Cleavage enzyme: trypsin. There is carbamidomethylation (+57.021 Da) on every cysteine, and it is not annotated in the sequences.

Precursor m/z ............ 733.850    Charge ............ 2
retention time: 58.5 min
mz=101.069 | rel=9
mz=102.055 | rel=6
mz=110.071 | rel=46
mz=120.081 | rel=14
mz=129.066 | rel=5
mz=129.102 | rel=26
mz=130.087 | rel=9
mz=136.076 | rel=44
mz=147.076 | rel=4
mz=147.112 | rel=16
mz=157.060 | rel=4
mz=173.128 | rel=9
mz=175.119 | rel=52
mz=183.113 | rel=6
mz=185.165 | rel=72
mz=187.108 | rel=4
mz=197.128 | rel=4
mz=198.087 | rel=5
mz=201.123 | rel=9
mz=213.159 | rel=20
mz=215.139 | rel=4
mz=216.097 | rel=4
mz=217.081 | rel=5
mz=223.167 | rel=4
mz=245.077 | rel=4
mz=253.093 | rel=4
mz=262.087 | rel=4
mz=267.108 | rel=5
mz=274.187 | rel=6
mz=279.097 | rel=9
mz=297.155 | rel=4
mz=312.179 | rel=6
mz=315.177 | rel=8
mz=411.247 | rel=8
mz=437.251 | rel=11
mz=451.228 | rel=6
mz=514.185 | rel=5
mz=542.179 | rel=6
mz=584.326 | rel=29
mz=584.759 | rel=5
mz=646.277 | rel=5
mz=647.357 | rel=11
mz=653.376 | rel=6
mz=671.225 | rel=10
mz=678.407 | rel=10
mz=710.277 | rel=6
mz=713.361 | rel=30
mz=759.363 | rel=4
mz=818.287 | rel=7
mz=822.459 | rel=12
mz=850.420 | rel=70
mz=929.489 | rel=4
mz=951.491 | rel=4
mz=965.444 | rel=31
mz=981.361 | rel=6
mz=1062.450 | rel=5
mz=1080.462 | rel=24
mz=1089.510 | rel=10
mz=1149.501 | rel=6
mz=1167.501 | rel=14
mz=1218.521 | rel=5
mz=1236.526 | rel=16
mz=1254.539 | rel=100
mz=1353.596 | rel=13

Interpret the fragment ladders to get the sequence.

With m/z 733.850 and charge 2+, the precursor has a neutral mass of 1465.685 Da.

y series, C-terminal end first, starting from the mass of water plus a proton (19.018):
y1 175.119: +156.101 = R
y2 274.187: +99.068 = V
y3 437.251: +163.064 = Y
y4 584.326: +147.075 = F
y5 713.361: +129.035 = E
y6 850.420: +137.059 = H
y7 965.444: +115.024 = D
y8 1080.462: +115.018 = D
y9 1167.501: +87.039 = S
y10 1254.539: +87.038 = S
y11 1353.596: +99.057 = V
Final y -> MH+: 113.10 = L/I

The sequence assigned to this spectrum is LVSSDDHEFYVR, and its computed mass is 1465.684 Da. Note that the steps do not separate L from I.

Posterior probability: 0.99
Fragment annotation: imm E 102.06; imm H 110.07; imm F 120.08; imm Y 136.08; y1 175.12; a2 185.17; internal VS 187.11; b2 213.16; internal DH 253.09; internal HE 267.11; y2 274.19; y3 437.25; y4 584.33; y5 713.36; y6 850.42; y7 965.44; y8-H2O 1062.45; y8 1080.46; y9-H2O 1149.50; y9 1167.50; y10-H2O 1236.53; y10 1254.54; y11 1353.60